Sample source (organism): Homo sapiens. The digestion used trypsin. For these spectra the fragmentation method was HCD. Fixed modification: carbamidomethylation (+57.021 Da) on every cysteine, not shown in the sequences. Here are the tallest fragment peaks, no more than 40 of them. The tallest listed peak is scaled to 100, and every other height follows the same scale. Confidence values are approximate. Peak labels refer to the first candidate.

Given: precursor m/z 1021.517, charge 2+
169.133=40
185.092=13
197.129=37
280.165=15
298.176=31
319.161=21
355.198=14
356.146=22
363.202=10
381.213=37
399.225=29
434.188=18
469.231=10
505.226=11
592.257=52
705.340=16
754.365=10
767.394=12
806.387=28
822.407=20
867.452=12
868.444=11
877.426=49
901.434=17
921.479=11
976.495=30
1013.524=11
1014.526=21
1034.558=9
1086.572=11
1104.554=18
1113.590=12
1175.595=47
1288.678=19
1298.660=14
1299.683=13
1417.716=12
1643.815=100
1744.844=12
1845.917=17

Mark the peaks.
* 319.161 = y3 +GDK
* 434.188 = y4 +N(deam)
* 505.226 = y5 +A
* 592.257 = y6 +S
* 705.340 = y7 +I
* 806.387 = y8 +T
* 877.426 = y9 +A
* 976.495 = y10 +V
* 1104.554 = y11 +Q
* 1175.595 = y12 +A
* 1288.678 = y13 +I
* 1417.716 = y14 +E
* 1643.815 = y16 +PE
* 822.407 = y16^2
* 1744.844 = y17 +T
* 1845.917 = y18 +T
* 197.129 = b2 +PV
* 298.176 = b3 +T
* 399.225 = b4 +T
* 754.365 = b7 +PEE
* 867.452 = b8 +I
* 280.165 = b3-H2O
* 381.213 = b4-H2O
* 169.133 = a2
* 356.146 = int(PEE)
* 469.231 = int(PEEI)

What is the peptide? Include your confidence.
PVTTPEEIAQVATISAN(deam)GDK
Estimated probability: 99%
Competing matches: none

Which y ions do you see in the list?
y3, y4, y5, y6, y7, y8, y9, y10, y11, y12, y13, y14, y16, y17 and y18.